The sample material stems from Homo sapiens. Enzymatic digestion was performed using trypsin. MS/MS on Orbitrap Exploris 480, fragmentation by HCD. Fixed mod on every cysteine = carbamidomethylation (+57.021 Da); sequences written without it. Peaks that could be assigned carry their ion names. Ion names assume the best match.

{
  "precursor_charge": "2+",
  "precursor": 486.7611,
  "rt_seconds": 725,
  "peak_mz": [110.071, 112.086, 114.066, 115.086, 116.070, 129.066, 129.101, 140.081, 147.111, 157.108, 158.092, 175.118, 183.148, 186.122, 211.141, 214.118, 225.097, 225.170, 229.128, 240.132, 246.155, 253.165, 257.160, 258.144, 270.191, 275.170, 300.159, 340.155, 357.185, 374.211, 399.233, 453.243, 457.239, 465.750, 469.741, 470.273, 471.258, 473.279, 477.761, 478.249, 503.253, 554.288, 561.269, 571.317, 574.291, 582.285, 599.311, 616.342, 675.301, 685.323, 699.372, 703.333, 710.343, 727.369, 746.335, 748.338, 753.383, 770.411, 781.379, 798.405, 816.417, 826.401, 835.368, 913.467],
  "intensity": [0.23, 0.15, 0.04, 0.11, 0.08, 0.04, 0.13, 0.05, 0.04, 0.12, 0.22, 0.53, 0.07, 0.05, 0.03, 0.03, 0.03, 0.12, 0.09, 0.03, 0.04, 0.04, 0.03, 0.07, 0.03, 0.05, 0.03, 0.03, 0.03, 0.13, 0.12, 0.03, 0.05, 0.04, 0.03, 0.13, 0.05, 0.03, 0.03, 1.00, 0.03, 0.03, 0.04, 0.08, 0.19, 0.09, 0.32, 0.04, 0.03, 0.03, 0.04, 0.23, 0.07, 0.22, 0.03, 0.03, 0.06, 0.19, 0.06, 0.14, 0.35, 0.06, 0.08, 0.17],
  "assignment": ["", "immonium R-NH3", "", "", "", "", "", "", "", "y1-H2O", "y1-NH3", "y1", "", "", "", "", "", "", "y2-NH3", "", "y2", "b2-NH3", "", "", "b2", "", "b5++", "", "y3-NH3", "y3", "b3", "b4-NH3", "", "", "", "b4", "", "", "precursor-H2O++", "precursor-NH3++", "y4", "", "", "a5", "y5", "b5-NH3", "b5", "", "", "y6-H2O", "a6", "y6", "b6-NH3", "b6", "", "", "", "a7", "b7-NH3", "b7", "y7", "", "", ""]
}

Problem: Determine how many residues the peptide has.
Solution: 8 amino acid residues.

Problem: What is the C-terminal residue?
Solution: Arginine, symbol R.

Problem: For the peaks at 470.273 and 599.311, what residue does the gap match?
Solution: Between the peaks lies a gap of 129.038, matching glutamate (E), for which the residue mass is 129.043.

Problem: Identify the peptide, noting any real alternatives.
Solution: RLEAEQAR - near certain, 99%

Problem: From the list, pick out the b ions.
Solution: b2, b3, b4, b5, b6 and b7.

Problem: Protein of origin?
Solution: Ensconsin (MAP7, Q14244), residues 533 to 540.

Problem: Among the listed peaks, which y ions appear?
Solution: y1, y2, y3, y4, y5, y6 and y7.